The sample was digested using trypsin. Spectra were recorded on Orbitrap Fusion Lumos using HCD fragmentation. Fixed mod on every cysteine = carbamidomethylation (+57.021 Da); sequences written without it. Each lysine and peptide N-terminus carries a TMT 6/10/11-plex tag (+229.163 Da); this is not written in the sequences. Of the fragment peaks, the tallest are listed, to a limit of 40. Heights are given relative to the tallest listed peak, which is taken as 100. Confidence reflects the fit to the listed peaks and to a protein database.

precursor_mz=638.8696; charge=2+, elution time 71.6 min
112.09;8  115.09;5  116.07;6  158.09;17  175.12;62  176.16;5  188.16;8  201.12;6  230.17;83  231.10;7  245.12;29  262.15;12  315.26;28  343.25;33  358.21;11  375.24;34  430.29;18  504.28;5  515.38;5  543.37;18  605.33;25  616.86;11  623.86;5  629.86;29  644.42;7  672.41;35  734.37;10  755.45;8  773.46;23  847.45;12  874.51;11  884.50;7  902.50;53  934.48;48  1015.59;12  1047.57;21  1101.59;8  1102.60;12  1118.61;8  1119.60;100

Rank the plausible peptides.
LSLETELSR
ID confidence: 99%

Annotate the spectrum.
112.09	Imm-R-NH3
158.09	y1-NH3
175.12	y1
201.12	internal-SL
230.17	tag ion
231.10	internal-ET
245.12	y2-NH3
262.15	y2
315.26	a1
343.25	b1
358.21	y3-NH3
375.24	y3
430.29	b2
504.28	y4
515.38	a3
543.37	b3
605.33	y5
629.86	precursor-H2O(2+)
644.42	a4
672.41	b4
734.37	y6
755.45	b5-H2O
773.46	b5
847.45	y7
874.51	a6
884.50	b6-H2O
902.50	b6
934.48	y8
1015.59	b7